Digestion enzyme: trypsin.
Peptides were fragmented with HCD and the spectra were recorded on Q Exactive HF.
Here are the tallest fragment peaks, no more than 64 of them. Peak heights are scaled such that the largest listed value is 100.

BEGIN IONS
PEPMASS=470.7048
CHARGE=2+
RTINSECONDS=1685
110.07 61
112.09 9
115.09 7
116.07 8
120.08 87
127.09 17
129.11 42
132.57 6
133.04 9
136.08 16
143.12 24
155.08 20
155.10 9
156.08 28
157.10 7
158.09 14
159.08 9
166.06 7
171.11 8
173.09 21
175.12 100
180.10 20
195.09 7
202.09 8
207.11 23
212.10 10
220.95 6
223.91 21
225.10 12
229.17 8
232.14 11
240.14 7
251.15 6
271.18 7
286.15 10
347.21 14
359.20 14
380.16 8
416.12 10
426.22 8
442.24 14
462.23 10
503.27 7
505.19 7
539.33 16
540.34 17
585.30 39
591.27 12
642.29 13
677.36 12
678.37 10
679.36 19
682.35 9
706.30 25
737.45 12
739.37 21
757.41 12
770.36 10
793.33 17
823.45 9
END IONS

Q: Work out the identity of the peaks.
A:
mz,ion
112.09,Imm-R-NH3
120.08,Imm-F
158.09,y1-NH3
175.12,y1
207.11,a2
347.21,y3
462.23,y4
591.27,y5
706.30,y6
793.33,y7

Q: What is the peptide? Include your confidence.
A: FSDEDATR
Confidence: firm

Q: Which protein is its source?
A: Isoform 1 of Serine/threonine-protein kinase DCLK1 (DCLK1, O15075-2), residues 721 to 728; it is shared, with other genes numbering 1.